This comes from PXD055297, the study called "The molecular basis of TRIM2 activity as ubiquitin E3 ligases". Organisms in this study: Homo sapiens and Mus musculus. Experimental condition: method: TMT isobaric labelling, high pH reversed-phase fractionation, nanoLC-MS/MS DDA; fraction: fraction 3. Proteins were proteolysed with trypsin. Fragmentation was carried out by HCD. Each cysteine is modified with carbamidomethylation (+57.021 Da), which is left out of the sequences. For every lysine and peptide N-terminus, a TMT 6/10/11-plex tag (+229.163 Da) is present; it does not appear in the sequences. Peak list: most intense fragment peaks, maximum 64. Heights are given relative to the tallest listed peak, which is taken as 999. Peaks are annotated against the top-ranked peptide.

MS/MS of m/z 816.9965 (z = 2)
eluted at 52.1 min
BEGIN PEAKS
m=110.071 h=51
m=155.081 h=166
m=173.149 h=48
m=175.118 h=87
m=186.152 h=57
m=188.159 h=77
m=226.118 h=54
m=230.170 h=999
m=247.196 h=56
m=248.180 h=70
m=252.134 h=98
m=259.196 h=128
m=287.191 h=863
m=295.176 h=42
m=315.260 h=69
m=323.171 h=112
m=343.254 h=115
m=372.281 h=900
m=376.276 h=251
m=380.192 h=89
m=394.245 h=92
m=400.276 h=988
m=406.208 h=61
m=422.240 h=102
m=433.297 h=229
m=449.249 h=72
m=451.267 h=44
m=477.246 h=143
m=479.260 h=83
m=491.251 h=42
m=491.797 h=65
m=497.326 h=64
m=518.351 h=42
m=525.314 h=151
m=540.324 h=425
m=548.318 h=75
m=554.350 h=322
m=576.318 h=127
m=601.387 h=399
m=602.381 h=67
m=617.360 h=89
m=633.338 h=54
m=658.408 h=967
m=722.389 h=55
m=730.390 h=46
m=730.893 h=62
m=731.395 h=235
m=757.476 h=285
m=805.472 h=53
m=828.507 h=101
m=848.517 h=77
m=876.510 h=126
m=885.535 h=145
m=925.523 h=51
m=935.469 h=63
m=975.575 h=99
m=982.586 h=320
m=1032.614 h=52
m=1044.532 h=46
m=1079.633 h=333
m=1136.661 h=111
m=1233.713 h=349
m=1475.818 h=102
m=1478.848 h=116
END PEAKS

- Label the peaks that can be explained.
  376.276 → y1+ +K
433.297 → y2+ +G
601.387 → y4+ +PA
658.408 → y5+ +G
757.476 → y6+ +V
828.507 → y7+ +A
885.535 → y8+ +G
982.586 → y9+ +P
491.797 → y9++
1079.633 → y10+ +P
540.324 → y10++
1136.661 → y11+ +G
1233.713 → y12+ +P
617.360 → y12++
287.191 → b1+ +G
400.276 → b2+ +L
497.326 → b3+ +P
554.350 → b4+ +G
805.472 → b7+ +PPG
876.510 → b8+ +A
975.575 → b9+ +V
259.196 → a1+
372.281 → a2+
848.517 → a8+
155.081 → int(PG)
226.118 → int(PGA)
252.134 → int(PGP)
323.171 → int(PPGA)
406.208 → int(PGPPG)
422.240 → int(PPGAV)
477.246 → int(PGPPGA)
479.260 → int(PPGAVG)
230.170 → intact tag

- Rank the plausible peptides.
  GLPGPPGAVGPAGK, 0.99